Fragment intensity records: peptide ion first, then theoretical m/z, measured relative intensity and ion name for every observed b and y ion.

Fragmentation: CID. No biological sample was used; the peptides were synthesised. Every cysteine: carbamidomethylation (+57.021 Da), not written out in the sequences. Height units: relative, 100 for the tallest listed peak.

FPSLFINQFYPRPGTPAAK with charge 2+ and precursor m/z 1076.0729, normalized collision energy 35
386.240 / 5 (y(4)) | 445.245 / 4 (b(4)) | 592.313 / 4 (b(5)) |
641.362 / 11 (y(7)) | 705.397 / 6 (b(6)) | 723.878 / 2 (y(13)²⁺) |
780.420 / 5 (y(14)²⁺) | 797.463 / 6 (y(8)) | 819.440 / 5 (b(7)) |
832.933 / 2 (b(14)²⁺) | 853.954 / 11 (y(15)²⁺) | 883.457 / 1 (b(15)²⁺) |
894.516 / 100 (y(9)) | 910.496 / 14 (y(16)²⁺) | 931.983 / 3 (b(16)²⁺) |
947.499 / 7 (b(8)) | 954.012 / 9 (y(17)²⁺) | 967.502 / 5 (b(17)²⁺) |
1003.020 / 20 (b(18)²⁺) | 1057.579 / 39 (y(10)) | 1094.567 / 6 (b(9)) |
1204.647 / 34 (y(11)) | 1257.630 / 14 (b(10)) | 1332.706 / 17 (y(12)) |
1446.749 / 47 (y(13)) | 1510.784 / 15 (b(12)) | 1559.833 / 21 (y(14)) |
1706.901 / 11 (y(15)) | 1765.906 / 7 (b(15)) | 1819.985 / 1 (y(16)) |
1907.017 / 4 (y(17))

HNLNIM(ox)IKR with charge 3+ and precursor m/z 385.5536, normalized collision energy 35
175.119 / 50 (y(1)) | 240.122 / 12 (b(4)²⁺) | 252.109 / 25 (b(2)) |
282.170 / 19 (y(4)²⁺) | 303.214 / 19 (y(2)) | 338.712 / 31 (y(5)²⁺) |
370.181 / 38 (b(6)²⁺) | 395.734 / 6 (y(6)²⁺) | 416.298 / 56 (y(3)) |
452.276 / 38 (y(7)²⁺) | 479.236 / 56 (b(4)) | 509.297 / 100 (y(8)²⁺) |
563.333 / 19 (y(4)) | 592.320 / 31 (b(5))

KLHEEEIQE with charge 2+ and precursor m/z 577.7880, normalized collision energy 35
242.186 / 4 (b(2)) | 276.119 / 9 (y(2)) | 379.245 / 5 (b(3)) |
383.690 / 1 (b(6)²⁺) | 389.203 / 3 (y(3)) | 440.232 / 8 (b(7)²⁺) |
504.261 / 100 (b(8)²⁺) | 508.288 / 5 (b(4)) | 518.246 / 2 (y(4)) |
637.330 / 5 (b(5)) | 647.288 / 1 (y(5)) | 766.373 / 8 (b(6)) |
776.331 / 3 (y(6)) | 879.457 / 27 (b(7)) | 913.390 / 4 (y(7)) |
1007.516 / 9 (b(8))

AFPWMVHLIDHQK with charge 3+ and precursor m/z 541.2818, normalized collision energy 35
219.113 / 19 (b(2)) | 653.840 / 5 (y(10)²⁺) | 702.366 / 100 (y(11)²⁺)

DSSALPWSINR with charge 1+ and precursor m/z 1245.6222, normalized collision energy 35
772.410 / 5 (y(6)) | 885.494 / 2 (y(7)) | 956.531 / 3 (y(8)) |
1043.563 / 2 (y(9)) | 1130.595 / 100 (y(10))

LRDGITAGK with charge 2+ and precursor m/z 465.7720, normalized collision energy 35
147.113 / 23 (y(1)) | 204.134 / 40 (y(2)) | 270.192 / 16 (b(2)) |
275.171 / 27 (y(3)) | 328.690 / 4 (b(6)²⁺) | 364.208 / 2 (b(7)²⁺) |
376.219 / 29 (y(4)) | 385.219 / 33 (b(3)) | 392.719 / 8 (b(8)²⁺) |
409.230 / 11 (y(8)²⁺) | 442.241 / 6 (b(4)) | 489.303 / 2 (y(5)) |
546.325 / 32 (y(6)) | 555.325 / 36 (b(5)) | 656.373 / 38 (b(6)) |
661.352 / 31 (y(7)) | 727.410 / 77 (b(7)) | 784.431 / 100 (b(8)) |
817.453 / 23 (y(8))

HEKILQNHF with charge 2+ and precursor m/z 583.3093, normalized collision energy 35
267.109 / 28 (b(2)) | 303.145 / 8 (y(2)) | 311.190 / 5 (b(5)²⁺) |
395.204 / 6 (b(3)) | 417.188 / 9 (y(3)) | 500.770 / 100 (b(8)²⁺) |
508.288 / 8 (b(4)) | 514.780 / 17 (y(8)²⁺) | 545.247 / 9 (y(4)) |
621.372 / 8 (b(5)) | 658.331 / 19 (y(5)) | 749.430 / 8 (b(6)) |
771.415 / 17 (y(6)) | 863.473 / 12 (b(7)) | 899.510 / 44 (y(7)) |
1000.532 / 3 (b(8)) | 1028.552 / 8 (y(8))

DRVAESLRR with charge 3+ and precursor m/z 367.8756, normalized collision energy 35
175.119 / 5 (y(1)) | 222.656 / 1 (y(3)²⁺) | 266.172 / 35 (y(4)²⁺) |
272.135 / 3 (b(2)) | 329.661 / 100 (b(6)²⁺) | 331.220 / 1 (y(2)) |
415.746 / 14 (y(7)²⁺) | 442.241 / 5 (b(4)) | 444.304 / 2 (y(3)) |
464.254 / 13 (b(8)²⁺) | 571.283 / 10 (b(5))

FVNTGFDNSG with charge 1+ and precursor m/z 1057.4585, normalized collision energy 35
462.235 / 4 (b(4)) | 519.256 / 6 (b(5)) | 539.210 / 6 (y(5)) |
596.231 / 15 (y(6)) | 666.325 / 25 (b(6)) | 697.279 / 50 (y(7)) |
781.352 / 37 (b(7)) | 811.322 / 1 (y(8)) | 895.394 / 32 (b(8)) |
910.390 / 5 (y(9)) | 982.427 / 100 (b(9))

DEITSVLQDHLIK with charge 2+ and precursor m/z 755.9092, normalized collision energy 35
245.077 / 15 (b(2)) | 260.197 / 11 (y(2)) | 358.161 / 11 (b(3)) |
373.281 / 22 (y(3)) | 433.758 / 4 (y(7)²⁺) | 459.209 / 13 (b(4)) |
483.293 / 15 (y(8)²⁺) | 510.340 / 30 (y(4)) | 526.809 / 11 (y(9)²⁺) |
546.241 / 7 (b(5)) | 577.332 / 48 (y(10)²⁺) | 625.367 / 65 (y(5)) |
626.314 / 28 (b(11)²⁺) | 633.874 / 33 (y(11)²⁺) | 645.309 / 17 (b(6)) |
682.856 / 15 (b(12)²⁺) | 698.396 / 33 (y(12)²⁺) | 866.509 / 100 (y(7)) |
886.452 / 7 (b(8)) | 965.578 / 33 (y(8)) | 1001.479 / 9 (b(9)) |
1052.610 / 50 (y(9)) | 1138.537 / 22 (b(10)) | 1153.658 / 48 (y(10)) |
1251.622 / 39 (b(11)) | 1266.742 / 7 (y(11)) | 1364.706 / 57 (b(12))

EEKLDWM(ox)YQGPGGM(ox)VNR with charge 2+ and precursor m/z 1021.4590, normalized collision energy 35
500.271 / 12 (b(4)) | 535.266 / 4 (y(4)) | 592.287 / 8 (y(5)) |
615.298 / 42 (b(5)) | 746.361 / 38 (y(7)) | 801.378 / 8 (b(6)) |
803.383 / 100 (y(8)) | 892.416 / 58 (y(15)²⁺) | 931.441 / 33 (y(9)) |
948.413 / 75 (b(7)) | 956.938 / 88 (y(16)²⁺) | 1094.505 / 50 (y(10)) |
1111.476 / 8 (b(8)) | 1239.535 / 25 (b(9)) | 1241.540 / 25 (y(11)) |
1296.557 / 8 (b(10)) | 1427.620 / 79 (y(12)) | 1542.646 / 29 (y(13)) |
1655.730 / 12 (y(14)) | 1867.799 / 8 (b(16))